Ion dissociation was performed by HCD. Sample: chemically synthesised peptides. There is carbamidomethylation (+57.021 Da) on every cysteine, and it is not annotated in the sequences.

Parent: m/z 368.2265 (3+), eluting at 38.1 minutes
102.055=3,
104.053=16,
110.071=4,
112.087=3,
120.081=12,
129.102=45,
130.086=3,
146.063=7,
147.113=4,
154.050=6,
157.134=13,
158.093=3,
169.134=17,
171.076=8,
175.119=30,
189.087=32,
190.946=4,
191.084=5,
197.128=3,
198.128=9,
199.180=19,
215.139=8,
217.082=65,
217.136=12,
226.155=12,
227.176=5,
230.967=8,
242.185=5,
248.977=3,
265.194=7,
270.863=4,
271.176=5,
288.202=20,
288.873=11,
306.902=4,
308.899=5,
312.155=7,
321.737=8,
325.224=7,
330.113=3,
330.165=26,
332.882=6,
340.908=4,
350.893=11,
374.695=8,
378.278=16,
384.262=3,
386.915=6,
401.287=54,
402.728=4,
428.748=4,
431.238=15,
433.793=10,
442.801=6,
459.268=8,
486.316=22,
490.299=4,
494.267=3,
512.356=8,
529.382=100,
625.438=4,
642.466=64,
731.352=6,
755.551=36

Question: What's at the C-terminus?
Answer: Arginine (R).

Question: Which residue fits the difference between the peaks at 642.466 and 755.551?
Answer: It works out to 113.085, which fits leucine or isoleucine (L/I) (residue mass 113.084).

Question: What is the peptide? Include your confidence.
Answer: MSELIKIIR, near certain

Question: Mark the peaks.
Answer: imm(E) at 102.055, imm(M) at 104.053, imm(R-NH3) at 112.087, y1-NH3 at 158.093, y1 at 175.119, SE-CO internal at 189.087, a2 at 191.084, LI-CO internal at 199.180, SE internal at 217.082, LI internal at 227.176, IK internal at 242.185, y4 2+ at 265.194, y2-NH3 at 271.176, y2 at 288.202, SEL-H2O internal at 312.155, y5 2+ at 321.737, b3-H2O at 330.113, SEL internal at 330.165, y6 2+ at 378.278, y3-NH3 at 384.262, y3 at 401.287, y7-H2O 2+ at 433.793, y7 2+ at 442.801, y8 2+ at 486.316, y4-NH3 at 512.356, y4 at 529.382, y5-NH3 at 625.438, y5 at 642.466, y6 at 755.551

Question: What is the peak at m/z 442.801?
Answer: m/z 442.801 is identified as y7 2+, representing the last 7 residues (ELIKIIR), charge 2+.

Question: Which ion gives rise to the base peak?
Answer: The annotation at m/z 529.382 is y4, which stands for the last 4 residues (KIIR), charge 1+.